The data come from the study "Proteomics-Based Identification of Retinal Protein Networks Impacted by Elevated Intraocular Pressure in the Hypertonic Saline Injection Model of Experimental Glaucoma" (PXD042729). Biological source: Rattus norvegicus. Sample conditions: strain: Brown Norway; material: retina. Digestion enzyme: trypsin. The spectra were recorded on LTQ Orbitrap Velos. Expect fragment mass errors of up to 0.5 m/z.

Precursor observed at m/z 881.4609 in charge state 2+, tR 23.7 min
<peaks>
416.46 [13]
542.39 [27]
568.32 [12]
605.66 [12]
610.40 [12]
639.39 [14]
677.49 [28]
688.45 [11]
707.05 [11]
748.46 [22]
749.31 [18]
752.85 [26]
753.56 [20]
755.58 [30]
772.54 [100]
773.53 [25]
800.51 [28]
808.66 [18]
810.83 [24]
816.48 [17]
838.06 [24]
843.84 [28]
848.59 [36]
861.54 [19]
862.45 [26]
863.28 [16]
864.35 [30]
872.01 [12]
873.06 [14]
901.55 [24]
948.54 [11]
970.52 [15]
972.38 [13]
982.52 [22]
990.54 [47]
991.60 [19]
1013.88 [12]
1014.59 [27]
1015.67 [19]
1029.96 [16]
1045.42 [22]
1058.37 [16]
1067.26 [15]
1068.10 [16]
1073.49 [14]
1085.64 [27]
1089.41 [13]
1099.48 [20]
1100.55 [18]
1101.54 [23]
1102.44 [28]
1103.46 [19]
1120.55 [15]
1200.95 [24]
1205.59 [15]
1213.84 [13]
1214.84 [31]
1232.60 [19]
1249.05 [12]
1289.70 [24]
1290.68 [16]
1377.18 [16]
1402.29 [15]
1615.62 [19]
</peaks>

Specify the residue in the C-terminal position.
K, that is, lysine.

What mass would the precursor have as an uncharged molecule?
1760.907 Da, from (m/z − 1.00728) × 2.

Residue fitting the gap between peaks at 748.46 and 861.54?
The gap amounts to 113.08; the matching residue is leucine or isoleucine (L/I) at residue mass 113.08.

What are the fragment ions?
772.54: y7, 901.55: y8 +E, 1014.59: y9 +L, 1085.64: y10 +A, 1232.60: y11 +F, 1289.70: y12 +G, 677.49: b7, 748.46: b8 +A, 861.54: b9 +L, 990.54: b10 +E, 808.66: b16^2+, 773.53: y7 iso1, 991.60: b10 iso1, 1015.67: y9 iso1, 1290.68: y12 iso1

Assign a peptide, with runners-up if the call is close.
AADKSGFALEPSVENVK
Confidence: very high
Runners-up: n/a

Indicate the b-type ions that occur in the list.
b7, b8, b9, b10 and b16.